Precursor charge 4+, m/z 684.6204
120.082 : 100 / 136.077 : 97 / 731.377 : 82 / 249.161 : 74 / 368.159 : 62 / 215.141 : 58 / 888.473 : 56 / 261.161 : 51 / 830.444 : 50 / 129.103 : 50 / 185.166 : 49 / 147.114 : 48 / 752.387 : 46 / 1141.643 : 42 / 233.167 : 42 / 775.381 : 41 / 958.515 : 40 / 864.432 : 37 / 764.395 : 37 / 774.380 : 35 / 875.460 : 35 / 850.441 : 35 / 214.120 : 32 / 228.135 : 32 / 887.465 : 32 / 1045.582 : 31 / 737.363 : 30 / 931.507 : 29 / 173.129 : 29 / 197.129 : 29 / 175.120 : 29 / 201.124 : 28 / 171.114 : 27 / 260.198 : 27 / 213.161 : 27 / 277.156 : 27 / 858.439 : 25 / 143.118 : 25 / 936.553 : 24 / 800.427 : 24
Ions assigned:
- 147.114: y1
- 260.198: y2
- 1045.582: y9
- 858.439: y15++
- 737.363: b6
- 850.441: b7
- 731.377: b13++
- 129.103: y1-H2O
- 931.507: b8-H2O
Peptide: HKNEVEIVAVNDLTQSSTLM[+15.9949]HLLK (confidence 90%)
Molecular formula: C118H199N33O39S; Theoretical neutral mass: 2734.4324 Da; Error: +7.4 ppm; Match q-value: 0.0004; Measured neutral mass: 2734.452 Da

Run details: The proteins underwent trypsin digestion. Run on Orbitrap Fusion Lumos, fragmented with HCD.